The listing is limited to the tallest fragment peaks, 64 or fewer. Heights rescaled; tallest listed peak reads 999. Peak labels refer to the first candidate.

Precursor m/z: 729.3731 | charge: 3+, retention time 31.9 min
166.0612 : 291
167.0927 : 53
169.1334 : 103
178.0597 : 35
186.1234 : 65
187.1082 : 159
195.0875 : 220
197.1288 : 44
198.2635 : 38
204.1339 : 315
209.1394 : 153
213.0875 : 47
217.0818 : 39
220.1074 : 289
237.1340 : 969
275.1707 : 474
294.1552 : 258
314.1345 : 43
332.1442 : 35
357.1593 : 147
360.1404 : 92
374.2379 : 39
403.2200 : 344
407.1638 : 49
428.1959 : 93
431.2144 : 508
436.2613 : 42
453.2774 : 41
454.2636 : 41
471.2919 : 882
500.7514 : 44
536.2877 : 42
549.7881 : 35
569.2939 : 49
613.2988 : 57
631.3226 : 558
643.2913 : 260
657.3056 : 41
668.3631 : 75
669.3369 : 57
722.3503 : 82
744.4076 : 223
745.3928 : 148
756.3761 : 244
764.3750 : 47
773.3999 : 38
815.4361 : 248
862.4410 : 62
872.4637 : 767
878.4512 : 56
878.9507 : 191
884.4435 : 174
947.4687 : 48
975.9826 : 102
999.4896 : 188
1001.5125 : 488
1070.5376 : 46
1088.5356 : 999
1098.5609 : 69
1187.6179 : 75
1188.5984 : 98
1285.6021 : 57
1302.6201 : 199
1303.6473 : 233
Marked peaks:
m/z 204.1339: y2
m/z 275.1707: y3
m/z 374.2379: y4
m/z 471.2919: y5
m/z 631.3226: y6
m/z 744.4076: y7
m/z 815.4361: y8
m/z 872.4637: y9
m/z 1001.5125: y10
m/z 1088.5356: y11
m/z 1187.6179: y12
m/z 1302.6201: y13
m/z 878.4512: y17^2+
m/z 237.1340: b2
m/z 294.1552: b3
m/z 431.2144: b4
m/z 643.2913: b6
m/z 756.3761: b7
m/z 999.4896: b9
m/z 1098.5609: b10
m/z 549.7881: b10^2+
m/z 186.1234: y2-H2O
m/z 187.1082: y2-NH3
m/z 454.2636: y5-NH3
m/z 1070.5376: y11-H2O
m/z 1285.6021: y13-NH3
m/z 947.4687: b18-H2O^2+
m/z 209.1394: a2
m/z 403.2200: a4
m/z 167.0927: internal-HG-CO
m/z 169.1334: internal-PV-CO
m/z 195.0875: internal-HG
m/z 197.1288: internal-PV
m/z 213.0875: internal-PD
m/z 217.0818: internal-SE
m/z 332.1442: internal-HGH
m/z 357.1593: internal-C[+57.0215]PV
m/z 407.1638: internal-GHPD
m/z 428.1959: internal-C[+57.0215]PVA
m/z 569.2939: internal-PDLKD
m/z 668.3631: internal-PDLKDV
Sequences that fit:
#1 VHGHPDLKDVSEGAIC[+57.0215]PVAGK	99%
Chemical formula: C94H152N28O30S; Calculated mass: 2185.0950 Da; Share of listed intensity explained: 81%; Backbone bonds with an ion: 17 of 20; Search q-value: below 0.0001; Species: Sordaria macrospora; Order taken from the database: V1-H2, P5-D6, G20-K21

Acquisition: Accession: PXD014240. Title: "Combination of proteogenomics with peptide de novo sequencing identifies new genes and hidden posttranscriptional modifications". Source organism: Sordaria macrospora. Sample conditions: strain: R19027 (wild type); genotype: wild type; genome: PRJNA391581; material: mycelium; time: 7 days; medium: BMM liquid medium; method: trypsin digestion, pH 8. The proteins were cleaved with trypsin.